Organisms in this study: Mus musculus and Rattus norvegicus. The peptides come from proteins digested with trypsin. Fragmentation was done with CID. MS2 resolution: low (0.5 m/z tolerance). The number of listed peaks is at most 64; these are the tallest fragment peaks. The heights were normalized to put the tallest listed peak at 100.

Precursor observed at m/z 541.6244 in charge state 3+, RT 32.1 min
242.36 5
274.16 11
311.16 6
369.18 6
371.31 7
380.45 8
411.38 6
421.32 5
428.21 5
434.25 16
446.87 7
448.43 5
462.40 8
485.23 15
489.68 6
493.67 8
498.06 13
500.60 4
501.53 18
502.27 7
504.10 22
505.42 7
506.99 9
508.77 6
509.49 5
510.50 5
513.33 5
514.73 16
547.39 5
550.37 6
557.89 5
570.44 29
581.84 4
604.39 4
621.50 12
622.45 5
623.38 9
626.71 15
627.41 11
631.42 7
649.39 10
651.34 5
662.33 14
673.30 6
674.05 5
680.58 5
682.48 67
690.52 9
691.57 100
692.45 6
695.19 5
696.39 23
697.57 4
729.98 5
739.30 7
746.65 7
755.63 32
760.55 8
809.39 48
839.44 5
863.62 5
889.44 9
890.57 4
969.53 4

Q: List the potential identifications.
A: LKELHLEHNQFSK 99%

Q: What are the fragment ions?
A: 242.36 b2, 371.31 b3, 504.10 y12^3+, 509.49 y4, 557.89 b9^2+, 570.44 y9^2+, 604.39 b5-17, 621.50 b5, 622.45 b5 isotope, 623.38 y5, 626.71 y10^2+, 682.48 y11-18^2+, 691.57 y11^2+, 755.63 y12^2+, 760.55 y6, 863.62 b7, 889.44 y7, 890.57 y7 isotope

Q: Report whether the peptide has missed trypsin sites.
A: 1; cleavage was missed after K2.

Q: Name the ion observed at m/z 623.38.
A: The peak at m/z 623.38 is the ion y5, which here means the last 5 residues (NQFSK), charge 1+.

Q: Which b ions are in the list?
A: b2, b3, b5, b7 and b9.

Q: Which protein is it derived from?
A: Leucine-rich repeat transmembrane neuronal protein 3 (Lrrtm3, Q8BZ81, Mus musculus), residues 207 to 219; the same sequence is also encoded elsewhere (other genes: 3).